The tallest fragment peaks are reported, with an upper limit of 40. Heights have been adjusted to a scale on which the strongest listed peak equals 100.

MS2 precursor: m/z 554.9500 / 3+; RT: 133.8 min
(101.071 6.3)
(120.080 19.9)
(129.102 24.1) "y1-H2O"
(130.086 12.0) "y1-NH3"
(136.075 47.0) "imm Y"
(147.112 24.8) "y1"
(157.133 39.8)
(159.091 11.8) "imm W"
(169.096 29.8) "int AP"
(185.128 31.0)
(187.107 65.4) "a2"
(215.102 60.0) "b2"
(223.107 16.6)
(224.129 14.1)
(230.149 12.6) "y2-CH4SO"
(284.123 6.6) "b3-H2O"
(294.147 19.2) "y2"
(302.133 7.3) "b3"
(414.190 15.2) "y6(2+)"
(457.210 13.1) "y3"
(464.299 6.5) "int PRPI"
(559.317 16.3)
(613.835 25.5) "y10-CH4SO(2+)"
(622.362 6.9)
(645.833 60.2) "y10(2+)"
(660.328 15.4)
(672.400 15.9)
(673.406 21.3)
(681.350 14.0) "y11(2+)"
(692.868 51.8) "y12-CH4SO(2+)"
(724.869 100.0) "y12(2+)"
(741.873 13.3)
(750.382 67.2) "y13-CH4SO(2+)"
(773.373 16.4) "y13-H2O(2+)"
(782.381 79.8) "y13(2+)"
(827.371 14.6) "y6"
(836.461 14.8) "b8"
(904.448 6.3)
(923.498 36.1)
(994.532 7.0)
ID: VDSAPRPIPSWYM(ox)K
Estimated confidence: probable
Modifications: oxidation on M13; Formula: C76H115N19O21S; Monoisotopic mass: 1661.8236 Da; Cleavages seen: 8 of 13; From protein: Msx2-interacting protein (SPEN, Q96T58); Location: 1483-1496; Residues the ladder does not order: P5-I8, P9-W11

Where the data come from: Species: Homo sapiens. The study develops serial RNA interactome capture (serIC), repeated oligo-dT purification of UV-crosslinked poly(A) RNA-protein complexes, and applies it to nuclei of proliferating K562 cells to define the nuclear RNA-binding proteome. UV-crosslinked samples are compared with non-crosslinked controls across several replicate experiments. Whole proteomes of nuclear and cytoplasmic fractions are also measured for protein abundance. Conditions of this sample: strain: K562; material: nuclei; treatment: UV crosslinking; dose: 0.4 J/cm2 UVC; extract: serial poly(A) RNA interactome capture; method: nanoLC-MS/MS Q Exactive Plus, data-dependent; fraction: strong anion exchange pH 8. The proteins had been digested by trypsin. Fragmentation mode: HCD.